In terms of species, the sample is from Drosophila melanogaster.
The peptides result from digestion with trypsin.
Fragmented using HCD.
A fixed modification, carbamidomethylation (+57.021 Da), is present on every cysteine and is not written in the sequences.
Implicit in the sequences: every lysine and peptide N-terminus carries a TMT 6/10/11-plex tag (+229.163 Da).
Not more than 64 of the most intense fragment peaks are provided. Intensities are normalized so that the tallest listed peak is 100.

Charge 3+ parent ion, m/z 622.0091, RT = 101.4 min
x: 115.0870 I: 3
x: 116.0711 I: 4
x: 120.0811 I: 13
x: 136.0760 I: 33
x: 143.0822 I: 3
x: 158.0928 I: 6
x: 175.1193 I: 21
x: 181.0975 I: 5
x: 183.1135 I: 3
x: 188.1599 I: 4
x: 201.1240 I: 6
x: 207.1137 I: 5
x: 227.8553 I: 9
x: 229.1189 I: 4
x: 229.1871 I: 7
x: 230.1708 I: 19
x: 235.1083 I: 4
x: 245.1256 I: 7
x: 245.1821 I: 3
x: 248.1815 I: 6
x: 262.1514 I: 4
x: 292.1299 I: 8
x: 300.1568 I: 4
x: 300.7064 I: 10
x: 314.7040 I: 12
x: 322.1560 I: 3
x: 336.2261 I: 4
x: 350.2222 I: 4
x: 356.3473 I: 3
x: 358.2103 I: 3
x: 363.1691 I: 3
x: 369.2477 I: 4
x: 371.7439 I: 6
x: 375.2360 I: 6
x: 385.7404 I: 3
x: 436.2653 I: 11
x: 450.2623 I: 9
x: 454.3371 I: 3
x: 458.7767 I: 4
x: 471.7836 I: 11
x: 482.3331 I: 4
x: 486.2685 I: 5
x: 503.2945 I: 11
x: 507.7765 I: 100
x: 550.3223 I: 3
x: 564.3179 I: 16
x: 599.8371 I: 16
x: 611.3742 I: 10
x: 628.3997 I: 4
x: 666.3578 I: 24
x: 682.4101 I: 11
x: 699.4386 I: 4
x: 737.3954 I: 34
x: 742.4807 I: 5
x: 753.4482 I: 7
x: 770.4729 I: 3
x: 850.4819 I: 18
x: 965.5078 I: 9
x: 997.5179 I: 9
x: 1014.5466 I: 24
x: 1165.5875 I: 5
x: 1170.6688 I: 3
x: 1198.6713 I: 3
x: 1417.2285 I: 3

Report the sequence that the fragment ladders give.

A neutral mass of 1863.005 Da follows from the precursor at m/z 622.0091 with charge 3+.

Here is the y series, read from the C-terminus and starting from water plus a proton (19.018):
y1 175.1193: +156.1015 = R
y2 262.1514: +87.0321 = S
y3 375.2360: +113.0846 = L/I
y4 503.2945: +128.0585 = Q
y5 666.3578: +163.0633 = Y
y6 737.3954: +71.0376 = A
y7 850.4819: +113.0865 = L/I
y8 965.5078: +115.0259 = D
y10 1165.5875: +200.0797 = a gap, perhaps A + E
Beyond the last y ion, up to the whole peptide (MH+): 698.43 = residues left unassigned

b series (read from the N-terminus; start 1.007, a proton):
b(n) 628.3997: +627.3924 = residues left unassigned
b(n) 699.4386: +71.0389 = A
b(n) 770.4729: +71.0343 = A
b(n) 1014.5466: +244.0737 = a gap, perhaps D + E, or M(+15.99) + P
b(n) 1198.6713: +184.1247 = a gap, perhaps A + L/I

Across the two ladders, b 770.4729 to the complement of y 965.5078: 129.04 = E

Sequence with mass gaps: <gap 627.3924>AAEDLAYQLSR. Any L could be I.

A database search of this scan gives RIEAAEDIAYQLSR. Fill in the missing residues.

(tmt)-RIE weighs 627.391, for the gap of 627.3924.
The whole peptide comes to 1863.005 Da, against 1863.005 measured.

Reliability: 0.99
Fragment matches: 175.12 [y1] | 262.15 [y2] | 375.24 [y3] | 503.29 [y4] | 666.36 [y5] | 737.40 [y6] | 850.48 [y7] | 965.51 [y8] | 1165.59 [y10] | 628.40 [b3] | 314.70 [b3 2+] | 699.44 [b4] | 350.22 [b4 2+] | 770.47 [b5] | 385.74 [b5 2+] | 450.26 [b6 2+] | 1014.55 [b7] | 507.78 [b7 2+] | 564.32 [b8 2+] | 1198.67 [b9] | 599.84 [b9 2+] | 158.09 [y1-NH3] | 245.13 [y2-NH3] | 358.21 [y3-NH3] | 486.27 [y4-NH3] | 482.33 [b2-NH3] | 611.37 [b3-NH3] | 682.41 [b4-NH3] | 753.45 [b5-NH3] | 997.52 [b7-NH3] | 742.48 [a5] | 1170.67 [a9] | 115.09 [internal-AA-CO] | 143.08 [internal-AA] | 183.11 [internal-LS-H2O] | 201.12 [internal-LS] | 207.11 [internal-AY-CO] | 229.12 [internal-DI] | 235.11 [internal-AY] | 292.13 [internal-YQ] | 300.16 [internal-DIA] | 363.17 [internal-AYQ] | 136.08 [immonium Y] | 230.17 [cleaved tag]